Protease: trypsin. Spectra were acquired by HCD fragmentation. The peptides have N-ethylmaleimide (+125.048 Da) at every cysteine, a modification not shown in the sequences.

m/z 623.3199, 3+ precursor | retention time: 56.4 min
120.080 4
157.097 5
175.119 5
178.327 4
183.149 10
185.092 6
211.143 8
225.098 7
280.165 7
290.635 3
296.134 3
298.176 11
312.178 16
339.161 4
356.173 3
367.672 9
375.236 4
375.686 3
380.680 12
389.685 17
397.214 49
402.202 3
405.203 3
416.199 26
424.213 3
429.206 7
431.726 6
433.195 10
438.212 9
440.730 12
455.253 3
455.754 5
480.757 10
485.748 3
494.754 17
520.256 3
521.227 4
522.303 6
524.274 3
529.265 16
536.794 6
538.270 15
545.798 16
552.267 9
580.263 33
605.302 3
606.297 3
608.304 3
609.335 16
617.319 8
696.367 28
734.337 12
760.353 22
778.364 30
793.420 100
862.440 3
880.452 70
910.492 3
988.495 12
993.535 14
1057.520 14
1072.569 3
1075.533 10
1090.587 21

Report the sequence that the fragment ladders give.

With a charge of 3+, the precursor at m/z 623.3199 amounts to 1866.938 Da as a neutral molecule.

y series, C-terminal residue first, counted from water plus a proton (19.018):
y1 175.119: +156.101 = R
y3 375.236: +200.117 = a gap, perhaps L/I + S, or T + V
y4 522.303: +147.067 = F
y5 609.335: +87.032 = S
y6 696.367: +87.032 = S
y7 793.420: +97.053 = P
y8 880.452: +87.032 = S
y9 993.535: +113.083 = L/I
y10 1090.587: +97.052 = P
Gap from the last y ion to MH+: 777.36 = a gap that this step does not resolve

Series: b; read from: N-terminus; start: a proton (1.007):
b2 225.098: +224.091 = a gap, perhaps H + S
b3 296.134: +71.036 = A
b4 433.195: +137.061 = H
b5 580.263: +147.068 = F
b7 778.364: +198.101 = a gap, perhaps P + T
b9 988.495: +210.131 = a gap, perhaps L/I + P
b10 1075.533: +87.038 = S

Reading, N- to C-terminus: [224.091 Da]AHF[198.101 Da]PLSPSSF[200.117 Da]R (unresolved stretches are given as masses). Each L may be isoleucine.

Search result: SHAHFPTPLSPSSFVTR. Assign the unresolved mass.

- SH: calculated 224.091, observed 224.091
- PT: calculated 198.100, observed 198.101
- VT: calculated 200.116, observed 200.117
The peptide's calculated mass is 1866.938 Da.

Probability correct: 0.99
Fragment assignments:
- 120.080: imm(F)
- 157.097: internal-SP-CO
- 175.119: y1
- 183.149: internal-PL-CO
- 185.092: internal-SP
- 211.143: internal-PL
- 225.098: b2
- 280.165: internal-PLS-H2O
- 290.635: b5++
- 296.134: b3
- 298.176: internal-PLS
- 339.161: b6++
- 356.173: internal-AHF
- 375.236: y3
- 380.680: b7-H2O++
- 389.685: b7++
- 397.214: y7++
- 405.203: a4
- 429.206: b8-H2O++
- 431.726: y8-H2O++
- 433.195: b4
- 438.212: b8++
- 440.730: y8++
- 485.748: b9-H2O++
- 494.754: b9++
- 522.303: y4
- 529.265: b10-H2O++
- 536.794: y10-H2O++
- 538.270: b10++
- 545.798: y10++
- 552.267: a5
- 580.263: b5
- 609.335: y5
- 617.319: precursor-H2O+++
- 696.367: y6
- 760.353: b7-H2O
- 778.364: b7
- 793.420: y7
- 862.440: y8-H2O
- 880.452: y8
- 988.495: b9
- 993.535: y9
- 1057.520: b10-H2O
- 1072.569: y10-H2O
- 1075.533: b10
- 1090.587: y10